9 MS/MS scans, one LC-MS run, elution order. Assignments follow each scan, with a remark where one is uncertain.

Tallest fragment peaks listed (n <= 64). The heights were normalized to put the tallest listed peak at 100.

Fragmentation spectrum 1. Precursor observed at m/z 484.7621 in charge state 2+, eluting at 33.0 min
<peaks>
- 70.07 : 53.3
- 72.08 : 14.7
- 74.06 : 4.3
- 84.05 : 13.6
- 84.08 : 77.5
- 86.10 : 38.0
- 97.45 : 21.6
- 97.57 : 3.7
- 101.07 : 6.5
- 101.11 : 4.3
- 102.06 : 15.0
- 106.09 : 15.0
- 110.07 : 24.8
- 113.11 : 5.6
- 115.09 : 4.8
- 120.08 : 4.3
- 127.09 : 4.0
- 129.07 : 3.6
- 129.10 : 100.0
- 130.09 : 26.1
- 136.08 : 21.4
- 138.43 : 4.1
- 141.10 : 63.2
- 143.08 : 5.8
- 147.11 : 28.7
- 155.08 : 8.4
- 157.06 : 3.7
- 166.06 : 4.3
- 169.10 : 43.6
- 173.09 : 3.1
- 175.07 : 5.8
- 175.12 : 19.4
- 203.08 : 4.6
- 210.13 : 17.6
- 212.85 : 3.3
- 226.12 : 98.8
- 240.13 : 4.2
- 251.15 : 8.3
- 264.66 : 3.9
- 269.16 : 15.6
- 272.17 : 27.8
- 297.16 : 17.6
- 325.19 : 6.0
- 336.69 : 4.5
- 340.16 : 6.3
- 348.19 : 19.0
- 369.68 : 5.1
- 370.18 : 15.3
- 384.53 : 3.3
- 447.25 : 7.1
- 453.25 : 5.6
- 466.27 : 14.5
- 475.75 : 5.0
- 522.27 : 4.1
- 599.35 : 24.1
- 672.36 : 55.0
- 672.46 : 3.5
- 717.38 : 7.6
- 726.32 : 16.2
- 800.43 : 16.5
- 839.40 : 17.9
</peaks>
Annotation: 147.11 [y1+]; 348.19 [y3+]; 447.25 [y4+]; 672.36 [y6+]; 336.69 [y6++]; 800.43 [y8+]; 169.10 [b2+]; 226.12 [b3+]; 297.16 [b4+]; 522.27 [b6+]; 129.10 [y1-H2O+]; 130.09 [y1-NH3+]; 141.10 [a2+]; 269.16 [a4+]; 129.07 [int(AG)]; 325.19 [int(PQV)]; 70.07 [immonium P]; 72.08 [immonium V]; 84.05 [immonium Q-NH3]; 84.08 [immonium K-NH3]; 101.07 [immonium Q]; 101.11 [immonium K]
Assignment: [+26.0157]-AAGAPQVNSK
Confidence in the match: probable
Precursor error: +1.0 ppm
Intensity explained: 62%
Protein's organism: Mus musculus
Stretches of unproven order: A1-A2, P5-Q6, N8-S9

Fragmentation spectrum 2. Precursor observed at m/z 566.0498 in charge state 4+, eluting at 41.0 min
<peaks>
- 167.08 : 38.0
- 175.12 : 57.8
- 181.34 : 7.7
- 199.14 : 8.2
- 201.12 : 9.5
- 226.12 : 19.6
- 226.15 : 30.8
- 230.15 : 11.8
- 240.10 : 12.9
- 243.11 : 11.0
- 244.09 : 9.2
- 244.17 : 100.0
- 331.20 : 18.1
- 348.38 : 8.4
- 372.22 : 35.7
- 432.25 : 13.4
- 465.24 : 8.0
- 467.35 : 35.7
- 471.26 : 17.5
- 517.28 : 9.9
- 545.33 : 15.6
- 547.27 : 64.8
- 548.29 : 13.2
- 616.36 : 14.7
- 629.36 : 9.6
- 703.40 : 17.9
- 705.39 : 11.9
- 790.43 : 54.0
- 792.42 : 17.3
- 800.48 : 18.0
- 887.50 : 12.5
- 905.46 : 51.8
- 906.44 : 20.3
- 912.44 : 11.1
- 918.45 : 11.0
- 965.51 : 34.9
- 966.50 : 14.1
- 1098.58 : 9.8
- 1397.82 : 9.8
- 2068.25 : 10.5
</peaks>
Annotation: 244.17 [y2+]; 331.20 [y3+]; 432.25 [y4+]; 545.33 [y5+]; 616.36 [y6+]; 703.40 [y7+]; 790.43 [y8+]; 905.46 [y9+]; 517.28 [y10++]; 471.26 [b5+]; 965.51 [b19++]; 226.15 [y2-H2O+]; 244.09 [int(ADG)]
Assignment: KADGVKPQTNSTKN[+0.9840]SSAITSPK selected as M+1
Confidence in the match: probable
Chemical formula: C94H162N28O36
Intensity explained: 44%
Protein's organism: Mus musculus
Stretches of unproven order: K1-V5, K6-T12, P21-K22

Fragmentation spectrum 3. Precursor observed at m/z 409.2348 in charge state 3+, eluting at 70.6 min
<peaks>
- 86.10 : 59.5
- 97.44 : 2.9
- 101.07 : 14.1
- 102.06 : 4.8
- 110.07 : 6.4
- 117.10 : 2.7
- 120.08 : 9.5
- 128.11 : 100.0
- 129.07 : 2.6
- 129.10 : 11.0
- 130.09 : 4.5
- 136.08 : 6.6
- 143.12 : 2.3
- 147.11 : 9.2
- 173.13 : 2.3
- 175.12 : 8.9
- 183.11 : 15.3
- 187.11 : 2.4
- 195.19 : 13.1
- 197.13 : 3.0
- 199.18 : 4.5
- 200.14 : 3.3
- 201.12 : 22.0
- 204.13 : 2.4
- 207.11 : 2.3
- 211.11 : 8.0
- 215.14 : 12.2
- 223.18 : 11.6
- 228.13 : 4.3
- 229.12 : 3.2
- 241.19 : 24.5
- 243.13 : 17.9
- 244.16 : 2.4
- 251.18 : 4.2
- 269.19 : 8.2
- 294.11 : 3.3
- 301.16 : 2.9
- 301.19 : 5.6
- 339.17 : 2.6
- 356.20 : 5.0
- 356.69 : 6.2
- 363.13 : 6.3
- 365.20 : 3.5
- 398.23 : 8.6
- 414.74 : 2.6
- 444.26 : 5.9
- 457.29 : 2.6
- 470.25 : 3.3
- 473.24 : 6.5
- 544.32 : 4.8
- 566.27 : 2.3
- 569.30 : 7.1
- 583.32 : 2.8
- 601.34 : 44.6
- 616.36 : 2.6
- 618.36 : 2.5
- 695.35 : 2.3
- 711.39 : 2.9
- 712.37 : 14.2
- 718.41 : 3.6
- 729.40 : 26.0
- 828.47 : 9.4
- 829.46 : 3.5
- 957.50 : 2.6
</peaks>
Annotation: 147.11 [y1+]; 204.13 [y2+]; 457.29 [y4+]; 544.32 [y5+]; 601.34 [y6+]; 729.40 [y7+]; 365.20 [y7++]; 828.47 [y8+]; 414.74 [y8++]; 957.50 [y9+]; 269.19 [b2+]; 398.23 [b3+]; 129.10 [y1-H2O+]; 130.09 [y1-NH3+]; 187.11 [y2-NH3+]; 583.32 [y6-H2O+]; 711.39 [y7-H2O+]; 712.37 [y7-NH3+]; 356.20 [y7-H2O++]; 356.69 [y7-NH3++]; 470.25 [y9-H2O++]; 251.18 [b2-H2O+]; 128.11 [a1+]; 241.19 [a2+]; 200.14 [int(VQ-CO)]; 201.12 [int(EV-CO)]; 211.11 [int(EV-H2O)]; 215.14 [int(LE-CO)]; 228.13 [int(VQ)]; 229.12 [int(EV)]; 243.13 [int(LE)]; 301.16 [int(GSR)]; 86.10 [immonium L/I]; 101.07 [immonium Q]; 102.06 [immonium E]
Assignment: [+42.0106]-LLEVQGSRPGK
Confidence in the match: probable
Chemical formula: C53H92N16O17
Precursor error: -0.1 ppm
Intensity explained: 75%
Protein's organism: Mus musculus
Stretches of unproven order: L1-L2, R8-P9

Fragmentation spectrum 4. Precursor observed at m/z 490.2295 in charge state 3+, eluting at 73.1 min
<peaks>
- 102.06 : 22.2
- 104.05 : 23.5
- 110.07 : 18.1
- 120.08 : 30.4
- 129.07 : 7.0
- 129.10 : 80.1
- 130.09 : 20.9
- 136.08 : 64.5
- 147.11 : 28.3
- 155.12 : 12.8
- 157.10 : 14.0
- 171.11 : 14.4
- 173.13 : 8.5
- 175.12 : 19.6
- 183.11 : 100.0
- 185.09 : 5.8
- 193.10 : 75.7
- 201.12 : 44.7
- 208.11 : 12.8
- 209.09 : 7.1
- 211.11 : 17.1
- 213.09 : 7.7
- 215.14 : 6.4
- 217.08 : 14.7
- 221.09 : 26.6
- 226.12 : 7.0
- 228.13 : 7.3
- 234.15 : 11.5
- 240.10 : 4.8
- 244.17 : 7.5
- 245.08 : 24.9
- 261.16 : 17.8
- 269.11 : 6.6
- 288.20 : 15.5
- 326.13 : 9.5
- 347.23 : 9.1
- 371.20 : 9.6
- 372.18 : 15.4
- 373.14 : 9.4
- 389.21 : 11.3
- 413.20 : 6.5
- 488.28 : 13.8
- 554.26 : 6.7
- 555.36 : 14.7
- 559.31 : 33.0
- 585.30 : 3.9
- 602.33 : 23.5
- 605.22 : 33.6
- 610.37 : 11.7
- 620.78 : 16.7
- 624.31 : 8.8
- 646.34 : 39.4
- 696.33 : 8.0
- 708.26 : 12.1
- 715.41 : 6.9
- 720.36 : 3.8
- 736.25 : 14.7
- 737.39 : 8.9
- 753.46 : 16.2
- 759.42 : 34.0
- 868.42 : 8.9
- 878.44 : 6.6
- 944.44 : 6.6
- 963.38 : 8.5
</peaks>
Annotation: 147.11 [y1+]; 261.16 [y2+]; 389.21 [y3+]; 488.28 [y4+]; 602.33 [y5+]; 715.41 [y6+]; 620.78 [y10++]; 129.10 [y1-H2O+]; 130.09 [y1-NH3+]; 371.20 [y3-H2O+]; 372.18 [y3-NH3+]; 585.30 [y5-NH3+]; 211.11 [b2-H2O+]; 605.22 [b5-H2O+]; 736.25 [b6-H2O+]; 963.38 [b8-H2O+]; 102.06 [a1+]; 201.12 [a2+]; 104.05 [immonium M]
Assignment: EVDEQMLNVQNK and a sodium ion in place of a proton (+21.982 Da), position not fixed by the fragments
Confidence in the match: probable

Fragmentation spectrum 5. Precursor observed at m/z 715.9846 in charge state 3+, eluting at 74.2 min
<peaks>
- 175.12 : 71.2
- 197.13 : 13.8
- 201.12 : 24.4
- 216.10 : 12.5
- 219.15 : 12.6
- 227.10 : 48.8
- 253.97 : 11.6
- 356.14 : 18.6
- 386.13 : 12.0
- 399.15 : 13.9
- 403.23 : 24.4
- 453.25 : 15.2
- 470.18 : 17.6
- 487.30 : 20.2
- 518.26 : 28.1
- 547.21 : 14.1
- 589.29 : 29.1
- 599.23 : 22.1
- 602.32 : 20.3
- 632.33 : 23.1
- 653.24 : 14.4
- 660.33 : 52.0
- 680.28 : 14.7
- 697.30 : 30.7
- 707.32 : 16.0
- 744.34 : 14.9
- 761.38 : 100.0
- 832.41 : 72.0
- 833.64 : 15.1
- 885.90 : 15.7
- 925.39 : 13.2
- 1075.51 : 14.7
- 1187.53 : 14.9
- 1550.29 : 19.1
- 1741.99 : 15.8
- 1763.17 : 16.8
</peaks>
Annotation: 175.12 [y1+]; 403.23 [y3+]; 518.26 [y4+]; 589.29 [y5+]; 660.33 [y6+]; 761.38 [y7+]; 832.41 [y8+]; 1075.51 [y10+]; 547.21 [b5+]; 697.30 [b7-H2O+]; 227.10 [int(PE)]; 356.14 [int(PEE)]; 470.18 [int(PEEN)]; 599.23 [int(PEENE)]
Assignment: QMEGTPAPEENEATAADIDR selected as M+1
Confidence in the match: probable
Chemical formula: C86H137N25O37S
Intensity explained: 61%
Protein's organism: Mus musculus
Stretches of unproven order: Q1-T5, P6-E10, N11-E12, I18-D19

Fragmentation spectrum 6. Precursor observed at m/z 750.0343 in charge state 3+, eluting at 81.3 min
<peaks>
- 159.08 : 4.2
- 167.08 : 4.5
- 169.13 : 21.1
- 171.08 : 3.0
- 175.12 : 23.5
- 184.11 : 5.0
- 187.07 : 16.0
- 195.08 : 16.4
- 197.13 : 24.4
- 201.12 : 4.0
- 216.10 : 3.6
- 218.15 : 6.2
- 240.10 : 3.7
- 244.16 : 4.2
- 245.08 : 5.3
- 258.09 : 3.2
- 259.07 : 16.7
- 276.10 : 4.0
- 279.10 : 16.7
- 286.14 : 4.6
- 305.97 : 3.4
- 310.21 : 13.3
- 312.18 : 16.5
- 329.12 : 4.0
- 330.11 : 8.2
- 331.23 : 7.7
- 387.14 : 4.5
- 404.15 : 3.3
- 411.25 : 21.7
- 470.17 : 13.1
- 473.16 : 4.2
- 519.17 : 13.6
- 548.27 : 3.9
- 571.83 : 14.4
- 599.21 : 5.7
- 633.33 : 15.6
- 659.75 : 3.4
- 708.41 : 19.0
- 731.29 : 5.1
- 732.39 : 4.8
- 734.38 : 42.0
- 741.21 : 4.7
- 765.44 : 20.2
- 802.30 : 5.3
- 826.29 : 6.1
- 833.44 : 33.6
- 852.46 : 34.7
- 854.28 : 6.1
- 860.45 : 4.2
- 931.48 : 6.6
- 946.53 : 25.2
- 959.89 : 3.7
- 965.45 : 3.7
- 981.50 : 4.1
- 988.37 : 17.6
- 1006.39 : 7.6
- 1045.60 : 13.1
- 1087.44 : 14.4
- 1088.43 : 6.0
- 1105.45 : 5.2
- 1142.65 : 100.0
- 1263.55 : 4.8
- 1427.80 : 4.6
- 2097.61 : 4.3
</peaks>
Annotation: 633.33 [y5+]; 734.38 [y6+]; 833.44 [y7+]; 946.53 [y8+]; 1045.60 [y9+]; 1142.65 [y10+]; 571.83 [y10++]; 1427.80 [y13+]; 276.10 [b2+]; 1006.39 [b10+]; 1105.45 [b11+]; 258.09 [b2-H2O+]; 259.07 [b2-NH3+]; 329.12 [b3-H2O+]; 330.11 [b3-NH3+]; 387.14 [b4-NH3+]; 802.30 [b8-H2O+]; 988.37 [b10-H2O+]; 1087.44 [b11-H2O+]; 1088.43 [b11-NH3+]; 159.08 [int(GT)]; 169.13 [int(VP-CO)]; 187.07 [int(EG)]; 197.13 [int(VP)]; 201.12 [int(VT)]; 286.14 [int(GEV)]; 310.21 [int(PVL)]
Assignment: QM[+15.9949]AGTEGEGEVPVLVTSENRK selected as M+1
Confidence in the match: probable
Chemical formula: C92H155N27O36S
Intensity explained: 57%
Protein's organism: Mus musculus
Stretches of unproven order: Q1-M2, A3-E8, G9-E10, S17-K21

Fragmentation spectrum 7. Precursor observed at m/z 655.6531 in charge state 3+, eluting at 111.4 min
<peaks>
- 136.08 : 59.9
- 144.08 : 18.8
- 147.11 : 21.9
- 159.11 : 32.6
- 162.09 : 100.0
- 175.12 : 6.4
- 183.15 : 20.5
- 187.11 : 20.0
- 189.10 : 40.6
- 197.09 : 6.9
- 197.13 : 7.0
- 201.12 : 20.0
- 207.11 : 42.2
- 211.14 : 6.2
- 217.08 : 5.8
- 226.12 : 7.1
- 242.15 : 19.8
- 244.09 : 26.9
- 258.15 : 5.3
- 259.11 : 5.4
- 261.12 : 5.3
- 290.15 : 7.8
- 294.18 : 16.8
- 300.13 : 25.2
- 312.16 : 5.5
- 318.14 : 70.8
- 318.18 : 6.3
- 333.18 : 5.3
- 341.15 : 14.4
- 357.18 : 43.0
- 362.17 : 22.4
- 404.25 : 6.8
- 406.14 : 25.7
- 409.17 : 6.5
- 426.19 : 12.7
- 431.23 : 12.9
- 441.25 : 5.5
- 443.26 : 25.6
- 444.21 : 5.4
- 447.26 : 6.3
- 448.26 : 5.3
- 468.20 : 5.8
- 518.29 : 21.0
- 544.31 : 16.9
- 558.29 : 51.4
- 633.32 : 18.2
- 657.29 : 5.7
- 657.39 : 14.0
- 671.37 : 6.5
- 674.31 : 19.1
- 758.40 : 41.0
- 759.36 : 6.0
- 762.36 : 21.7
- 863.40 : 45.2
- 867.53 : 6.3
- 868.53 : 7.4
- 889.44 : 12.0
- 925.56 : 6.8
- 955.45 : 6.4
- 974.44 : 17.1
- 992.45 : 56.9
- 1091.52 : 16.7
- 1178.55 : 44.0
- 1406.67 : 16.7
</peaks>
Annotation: 147.11 [y1+]; 404.25 [y3+]; 518.29 [y4+]; 633.32 [y5+]; 762.36 [y6+]; 863.40 [y7+]; 992.45 [y8+]; 1091.52 [y9+]; 1178.55 [y10+]; 1406.67 [y12+]; 318.14 [b2+]; 431.23 [b3+]; 674.31 [b5+]; 258.15 [y2-H2O+]; 974.44 [y8-H2O+]; 300.13 [b2-H2O+]; 657.29 [b5-NH3+]; 162.09 [a1+]; 290.15 [a2+]; 159.11 [int(SV-CO)]; 187.11 [int(SV)]; 201.12 [int(IS)]; 242.15 [int(QI)]; 244.09 [int(QD)]; 357.18 [int(IQD)]; 444.21 [int(QDIS)]
Assignment: [+42.0106]-FQIQDISVETEDNKEK
Confidence in the match: probable
Chemical formula: C84H133N21O33
Precursor error: +0.0 ppm
Intensity explained: 55%
Stretches of unproven order: F1-Q2, K14-E15

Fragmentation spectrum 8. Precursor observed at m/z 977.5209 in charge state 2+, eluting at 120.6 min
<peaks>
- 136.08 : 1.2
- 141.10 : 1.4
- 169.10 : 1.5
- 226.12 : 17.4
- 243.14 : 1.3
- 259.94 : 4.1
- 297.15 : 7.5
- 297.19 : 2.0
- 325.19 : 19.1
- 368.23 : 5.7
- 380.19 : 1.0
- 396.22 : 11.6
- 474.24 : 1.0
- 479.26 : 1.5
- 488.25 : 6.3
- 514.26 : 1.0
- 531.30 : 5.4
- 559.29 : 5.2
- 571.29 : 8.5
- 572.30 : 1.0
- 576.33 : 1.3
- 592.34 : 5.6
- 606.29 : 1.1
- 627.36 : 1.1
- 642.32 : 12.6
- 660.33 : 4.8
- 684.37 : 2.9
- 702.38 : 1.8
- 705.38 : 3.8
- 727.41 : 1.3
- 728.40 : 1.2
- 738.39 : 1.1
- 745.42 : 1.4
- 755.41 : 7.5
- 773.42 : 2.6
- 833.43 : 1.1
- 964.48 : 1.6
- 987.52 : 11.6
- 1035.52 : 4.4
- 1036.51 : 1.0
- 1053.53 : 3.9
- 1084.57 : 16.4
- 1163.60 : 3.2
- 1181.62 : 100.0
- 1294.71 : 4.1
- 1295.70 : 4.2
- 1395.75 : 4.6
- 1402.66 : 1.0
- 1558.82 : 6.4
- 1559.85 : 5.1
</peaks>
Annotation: 660.33 [y5+]; 773.42 [y6+]; 1053.53 [b9+]; 1181.62 [b10+]; 1294.71 [b11+]; 514.26 [y4-NH3+]; 642.32 [y5-H2O+]; 755.41 [y6-H2O+]; 1035.52 [b9-H2O+]; 1036.51 [b9-NH3+]; 1163.60 [b10-H2O+]; 1295.70 [b11+ isotope]
Assignment: IAEIH[+15.9949]ESRTKLEQDLR
Confidence in the match: outside chance

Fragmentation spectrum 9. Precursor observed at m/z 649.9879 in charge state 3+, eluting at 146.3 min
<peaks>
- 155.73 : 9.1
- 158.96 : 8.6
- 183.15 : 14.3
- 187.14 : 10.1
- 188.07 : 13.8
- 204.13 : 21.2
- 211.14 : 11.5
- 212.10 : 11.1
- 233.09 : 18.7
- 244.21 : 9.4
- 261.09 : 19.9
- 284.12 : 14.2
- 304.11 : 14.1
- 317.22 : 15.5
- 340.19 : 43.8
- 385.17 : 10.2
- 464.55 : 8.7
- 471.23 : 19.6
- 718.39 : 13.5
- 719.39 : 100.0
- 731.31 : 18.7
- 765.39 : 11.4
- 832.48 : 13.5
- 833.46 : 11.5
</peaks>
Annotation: 204.13 [y2+]; 317.22 [y3+]; 719.39 [y7+]; 832.48 [y8+]; 261.09 [b2+]; 471.23 [b4+]; 731.31 [b6+]; 233.09 [a2+]; 183.15 [int(PL-CO)]; 211.14 [int(PL)]; 284.12 [int(PAD)]; 304.11 [int(TSD)]; 340.19 [int(EPL)]
Assignment: MEPLEMPADTITSDVIGK selected as M+1
Confidence in the match: probable
Chemical formula: C83H139N19O30S2
Intensity explained: 73%
Protein's organism: Mus musculus
Stretches of unproven order: M1-E2, P3-L4, E5-M6, P7-T10, T12-V15, G17-K18

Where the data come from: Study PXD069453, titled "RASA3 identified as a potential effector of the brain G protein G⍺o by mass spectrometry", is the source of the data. The material is from Mus musculus. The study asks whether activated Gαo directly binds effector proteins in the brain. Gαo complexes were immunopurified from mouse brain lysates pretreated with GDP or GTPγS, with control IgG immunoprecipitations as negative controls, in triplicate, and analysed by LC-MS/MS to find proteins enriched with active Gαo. Conditions of this sample: material: whole brain lysate immunoprecipitate; treatment: control IgG IP; extract: gel plug in-gel tryptic digest. The protease here was trypsin. Instrument: Q Exactive Plus, HCD.